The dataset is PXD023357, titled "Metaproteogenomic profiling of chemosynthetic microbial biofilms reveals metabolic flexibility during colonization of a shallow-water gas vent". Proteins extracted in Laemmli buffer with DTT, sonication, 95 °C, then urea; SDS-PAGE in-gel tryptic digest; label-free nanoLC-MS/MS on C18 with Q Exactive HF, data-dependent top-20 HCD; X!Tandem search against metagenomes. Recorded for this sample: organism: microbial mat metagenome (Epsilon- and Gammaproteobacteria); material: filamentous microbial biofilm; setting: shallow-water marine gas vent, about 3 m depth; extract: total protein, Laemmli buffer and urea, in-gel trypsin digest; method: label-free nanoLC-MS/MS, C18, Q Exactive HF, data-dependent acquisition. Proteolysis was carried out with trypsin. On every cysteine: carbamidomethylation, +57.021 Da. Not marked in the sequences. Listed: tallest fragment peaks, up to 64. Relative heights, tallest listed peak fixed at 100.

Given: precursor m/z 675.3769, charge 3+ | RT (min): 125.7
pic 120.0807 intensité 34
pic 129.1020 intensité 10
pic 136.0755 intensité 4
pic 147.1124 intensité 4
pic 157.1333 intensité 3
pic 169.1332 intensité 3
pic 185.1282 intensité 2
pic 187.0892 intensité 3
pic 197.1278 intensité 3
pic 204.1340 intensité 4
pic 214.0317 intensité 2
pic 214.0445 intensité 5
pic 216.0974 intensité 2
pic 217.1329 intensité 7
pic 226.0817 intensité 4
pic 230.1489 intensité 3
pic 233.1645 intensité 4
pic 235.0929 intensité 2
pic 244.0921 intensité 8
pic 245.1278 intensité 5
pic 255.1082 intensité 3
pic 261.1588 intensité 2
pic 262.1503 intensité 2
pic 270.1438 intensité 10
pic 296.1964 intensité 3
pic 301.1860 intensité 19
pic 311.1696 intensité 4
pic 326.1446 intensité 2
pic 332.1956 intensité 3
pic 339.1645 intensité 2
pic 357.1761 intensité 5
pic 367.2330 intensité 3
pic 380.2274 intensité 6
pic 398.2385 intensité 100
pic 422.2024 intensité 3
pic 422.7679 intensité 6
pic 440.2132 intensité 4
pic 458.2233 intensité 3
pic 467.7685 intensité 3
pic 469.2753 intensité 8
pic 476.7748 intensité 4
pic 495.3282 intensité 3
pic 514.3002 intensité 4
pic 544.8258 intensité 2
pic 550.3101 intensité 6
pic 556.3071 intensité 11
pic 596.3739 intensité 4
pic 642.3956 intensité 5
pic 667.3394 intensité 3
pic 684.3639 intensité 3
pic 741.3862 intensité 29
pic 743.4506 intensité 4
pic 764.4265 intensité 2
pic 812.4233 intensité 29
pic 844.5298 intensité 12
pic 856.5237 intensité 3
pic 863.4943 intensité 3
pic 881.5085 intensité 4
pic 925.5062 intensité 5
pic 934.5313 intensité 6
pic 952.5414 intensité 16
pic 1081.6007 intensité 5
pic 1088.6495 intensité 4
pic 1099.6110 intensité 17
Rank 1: ENITKPVVAFIAGQSAPPGK
Reliability: secure, 99%
Modifications: none; Molecular formula: C92H150N24O27; Calculated monoisotopic mass: 2023.1102 Da; Bonds covered: 15 of 19; Precursor neutral mass: 2023.109 Da; Order taken from the database: E1-N2, K5-V8
Fragment assignments: 120.0807: imm. F, 129.1020: y1-H2O, 147.1124: y1, 157.1333: int IA-CO, 169.1332: int PV-CO, 185.1282: int IA, 197.1278: int PV, 204.1340: y2, 216.0974: a2, 226.0817: b2-H2O, 230.1489: int TK, 233.1645: int FI-CO, 244.0921: b2, 261.1588: int FI, 270.1438: y6-NH3(2+), 296.1964: int PVV, 301.1860: y3, 332.1956: int AFI, 339.1645: b3-H2O, 357.1761: b3, 367.2330: int PVVA, 380.2274: y4-H2O, 398.2385: y4, 440.2132: b4-H2O, 458.2233: b4, 467.7685: b9-H2O(2+), 469.2753: y5, 476.7748: b9(2+), 514.3002: int PVVAF, 550.3101: b10(2+), 556.3071: y6, 667.3394: y7-NH3, 684.3639: y7, 741.3862: y8, 764.4265: b7-H2O, 812.4233: y9, 863.4943: b8-H2O, 881.5085: b8, 925.5062: y10, 934.5313: b9-H2O, 952.5414: b9, 1081.6007: b10-H2O, 1099.6110: b10